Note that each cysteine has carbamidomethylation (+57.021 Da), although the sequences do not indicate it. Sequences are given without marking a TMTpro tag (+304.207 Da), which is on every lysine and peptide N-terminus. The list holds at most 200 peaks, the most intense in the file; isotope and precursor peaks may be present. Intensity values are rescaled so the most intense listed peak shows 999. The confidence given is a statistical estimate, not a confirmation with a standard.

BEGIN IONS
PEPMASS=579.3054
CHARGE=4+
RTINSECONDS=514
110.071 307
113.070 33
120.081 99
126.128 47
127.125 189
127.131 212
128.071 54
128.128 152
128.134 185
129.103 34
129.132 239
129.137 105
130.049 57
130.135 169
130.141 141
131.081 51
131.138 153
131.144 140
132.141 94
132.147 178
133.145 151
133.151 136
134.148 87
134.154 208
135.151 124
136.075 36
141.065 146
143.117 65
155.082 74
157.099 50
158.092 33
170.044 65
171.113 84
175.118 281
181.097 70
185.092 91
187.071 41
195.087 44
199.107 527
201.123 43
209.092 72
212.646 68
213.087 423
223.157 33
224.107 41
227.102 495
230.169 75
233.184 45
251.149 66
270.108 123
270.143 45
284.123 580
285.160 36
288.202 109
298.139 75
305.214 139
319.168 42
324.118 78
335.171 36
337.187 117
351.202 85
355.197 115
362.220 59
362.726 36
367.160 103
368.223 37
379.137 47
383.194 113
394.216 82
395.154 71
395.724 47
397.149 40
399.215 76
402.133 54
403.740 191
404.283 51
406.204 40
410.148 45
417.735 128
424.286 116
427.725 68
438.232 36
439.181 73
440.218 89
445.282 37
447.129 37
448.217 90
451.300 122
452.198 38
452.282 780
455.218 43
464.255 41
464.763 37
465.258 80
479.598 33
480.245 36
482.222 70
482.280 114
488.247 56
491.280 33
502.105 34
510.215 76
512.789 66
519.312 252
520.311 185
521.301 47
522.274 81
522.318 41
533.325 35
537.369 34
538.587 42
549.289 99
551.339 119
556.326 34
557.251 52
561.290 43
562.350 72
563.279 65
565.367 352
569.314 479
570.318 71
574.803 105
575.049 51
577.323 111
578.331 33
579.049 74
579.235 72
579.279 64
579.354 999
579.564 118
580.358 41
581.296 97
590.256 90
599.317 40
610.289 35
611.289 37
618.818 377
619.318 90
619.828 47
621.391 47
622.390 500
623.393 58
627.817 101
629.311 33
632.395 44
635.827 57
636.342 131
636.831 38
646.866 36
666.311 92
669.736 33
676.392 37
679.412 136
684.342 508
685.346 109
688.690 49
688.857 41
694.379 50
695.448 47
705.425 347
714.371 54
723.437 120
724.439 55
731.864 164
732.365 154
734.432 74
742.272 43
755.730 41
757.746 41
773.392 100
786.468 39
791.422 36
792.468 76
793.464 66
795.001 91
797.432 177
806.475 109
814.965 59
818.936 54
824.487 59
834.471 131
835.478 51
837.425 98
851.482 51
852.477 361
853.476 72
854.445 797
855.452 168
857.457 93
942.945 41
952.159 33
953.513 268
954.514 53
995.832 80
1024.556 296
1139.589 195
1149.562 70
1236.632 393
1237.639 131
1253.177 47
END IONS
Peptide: FLGTEPEPDAVGLDSGHIR [0.99]
Theoretical neutral mass: 2313.1926 Da | Explained intensity: 63% | Bond coverage: 16 of 18 | Stretches of unproven order: P6-E7, G16-H17
Assignments: [(175.118, "y1"), (288.202, "y2"), (482.280, "y4"), (569.314, "y5"), (285.160, "y5²⁺"), (684.342, "y6"), (797.432, "y7"), (399.215, "y7²⁺"), (854.445, "y8"), (427.725, "y8²⁺"), (953.513, "y9"), (1024.556, "y10"), (1139.589, "y11"), (1236.632, "y12"), (618.818, "y12²⁺"), (731.864, "y14²⁺"), (488.247, "y14³⁺"), (452.282, "b1"), (565.367, "b2"), (622.390, "b3"), (723.437, "b4"), (852.477, "b5"), (158.092, "y1-NH3"), (465.258, "y4-NH3"), (837.425, "y8-NH3"), (561.290, "y11-H2O²⁺"), (705.425, "b4-H2O"), (834.471, "b5-H2O"), (424.286, "a1"), (537.369, "a2"), (824.487, "a5"), (574.803, "precursor-H2O⁴⁺"), (575.049, "precursor-NH3⁴⁺"), (143.117, "int. LG-CO"), (171.113, "int. LG"), (185.092, "int. PD-CO"), (187.071, "int. DA"), (195.087, "int. GH"), (199.107, "int. EP-CO"), (209.092, "int. EP-H2O"), (213.087, "int. PD"), (223.157, "int. HI-CO"), (227.102, "int. EP"), (251.149, "int. HI"), (284.123, "int. PDA"), (383.194, "int. PDAV"), (397.149, "int. DSGH"), (439.181, "int. PEPD"), (510.215, "int. PEPDA"), (110.071, "Imm-H"), (120.081, "Imm-F"), (305.214, "tag ion"), (126.128, "tag reporter"), (127.125, "tag reporter"), (127.131, "tag reporter"), (128.128, "tag reporter"), (128.134, "tag reporter"), (129.132, "tag reporter"), (129.137, "tag reporter"), (130.135, "tag reporter"), (130.141, "tag reporter"), (131.138, "tag reporter"), (131.144, "tag reporter"), (132.141, "tag reporter"), (132.147, "tag reporter"), (133.145, "tag reporter"), (133.151, "tag reporter"), (134.148, "tag reporter"), (134.154, "tag reporter"), (135.151, "tag reporter"), (570.318, "y5 isotope"), (619.318, "y12²⁺ isotope"), (623.393, "b3 isotope"), (685.346, "y6 isotope"), (724.439, "b4 isotope"), (732.365, "y14²⁺ isotope"), (835.478, "b5-H2O isotope"), (853.476, "b5 isotope"), (855.452, "y8 isotope"), (954.514, "y9 isotope"), (1237.639, "y12 isotope")]

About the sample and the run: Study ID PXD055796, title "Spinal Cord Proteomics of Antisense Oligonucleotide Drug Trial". Taxon: Homo sapiens. Sample conditions: run type: fraction series; material: spinal cord tissue; extract: high-pH reversed-phase peptide fraction; fraction: 62. Proteins were subjected to digestion with trypsin. Instrument: Orbitrap Astral, HCD.